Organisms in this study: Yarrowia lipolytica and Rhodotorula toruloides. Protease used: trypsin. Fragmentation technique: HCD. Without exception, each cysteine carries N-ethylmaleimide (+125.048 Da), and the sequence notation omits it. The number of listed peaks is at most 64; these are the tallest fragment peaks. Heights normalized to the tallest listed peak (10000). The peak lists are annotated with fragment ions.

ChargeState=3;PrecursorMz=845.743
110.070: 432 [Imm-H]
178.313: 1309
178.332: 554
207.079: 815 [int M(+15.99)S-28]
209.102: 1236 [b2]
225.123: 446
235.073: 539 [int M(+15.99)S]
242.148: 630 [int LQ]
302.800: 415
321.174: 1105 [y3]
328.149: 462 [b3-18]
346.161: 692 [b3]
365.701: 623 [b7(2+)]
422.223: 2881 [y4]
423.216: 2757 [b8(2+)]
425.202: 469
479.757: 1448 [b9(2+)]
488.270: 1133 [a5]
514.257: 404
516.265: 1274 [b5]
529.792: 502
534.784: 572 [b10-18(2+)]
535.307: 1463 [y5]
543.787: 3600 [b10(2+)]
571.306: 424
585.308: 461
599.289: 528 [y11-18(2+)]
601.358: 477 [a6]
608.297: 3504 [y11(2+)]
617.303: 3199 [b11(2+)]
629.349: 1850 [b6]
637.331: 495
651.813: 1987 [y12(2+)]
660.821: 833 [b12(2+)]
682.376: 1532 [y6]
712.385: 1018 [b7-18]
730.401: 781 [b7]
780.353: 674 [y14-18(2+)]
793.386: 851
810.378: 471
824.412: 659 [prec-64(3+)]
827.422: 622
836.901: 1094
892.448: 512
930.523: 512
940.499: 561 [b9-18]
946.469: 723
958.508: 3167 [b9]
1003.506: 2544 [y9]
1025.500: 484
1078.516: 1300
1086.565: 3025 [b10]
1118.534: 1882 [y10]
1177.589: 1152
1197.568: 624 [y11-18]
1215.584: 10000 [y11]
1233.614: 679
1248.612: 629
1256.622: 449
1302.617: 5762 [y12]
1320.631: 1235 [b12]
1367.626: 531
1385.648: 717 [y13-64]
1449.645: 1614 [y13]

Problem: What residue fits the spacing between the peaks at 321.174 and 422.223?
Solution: The gap is 101.049, which matches threonine (T), residue mass 101.048.

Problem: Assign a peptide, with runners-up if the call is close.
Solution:
#1 AHHGIITDLQM(+15.99)SPDGTYFITSSK	almost certain, 99%

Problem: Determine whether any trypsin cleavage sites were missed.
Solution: The peptide contains none.